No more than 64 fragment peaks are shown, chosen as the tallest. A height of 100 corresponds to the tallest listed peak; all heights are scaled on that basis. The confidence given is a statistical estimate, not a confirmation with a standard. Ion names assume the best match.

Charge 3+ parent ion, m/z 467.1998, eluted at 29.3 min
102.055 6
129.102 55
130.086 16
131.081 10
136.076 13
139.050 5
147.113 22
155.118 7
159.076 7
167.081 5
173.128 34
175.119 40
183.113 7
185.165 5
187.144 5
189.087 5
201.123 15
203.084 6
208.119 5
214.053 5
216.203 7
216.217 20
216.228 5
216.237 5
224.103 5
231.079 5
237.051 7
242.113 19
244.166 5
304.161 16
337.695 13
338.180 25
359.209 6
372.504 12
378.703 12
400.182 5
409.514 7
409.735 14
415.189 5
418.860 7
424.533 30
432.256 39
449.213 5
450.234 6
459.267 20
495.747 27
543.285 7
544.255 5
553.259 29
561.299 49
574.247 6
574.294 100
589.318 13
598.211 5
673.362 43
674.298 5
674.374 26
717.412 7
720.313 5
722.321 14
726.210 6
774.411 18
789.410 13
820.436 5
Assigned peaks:
m/z 102.06: E immonium
m/z 175.12: y1
m/z 208.12: y3-NH3 2+
m/z 231.08: b2-CH4SO
m/z 304.16: y2
m/z 337.70: y5 2+
m/z 432.26: y3
m/z 495.75: y8 2+
m/z 543.29: y4-H2O
m/z 544.26: y9-H2O 2+
m/z 553.26: y9 2+
m/z 561.30: y4
m/z 726.21: b6
m/z 789.41: y6
Interpretation: M(ox)M(ox)DSNDLEKER (confident, 99%)
Monoisotopic mass: 1398.5755 Da | Mass error: +1.5 ppm | Share of listed intensity explained: 27% | Bonds covered: 8 of 10 | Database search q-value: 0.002

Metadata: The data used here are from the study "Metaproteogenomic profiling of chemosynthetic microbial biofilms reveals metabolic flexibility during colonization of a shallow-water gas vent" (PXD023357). Recorded for this sample: organism: microbial mat metagenome (Epsilon- and Gammaproteobacteria); material: filamentous microbial biofilm; setting: shallow-water marine gas vent, about 3 m depth; extract: total protein, Laemmli buffer and urea, in-gel trypsin digest; method: label-free nanoLC-MS/MS, C18, Q Exactive HF, data-dependent acquisition. Proteolytic enzyme: trypsin.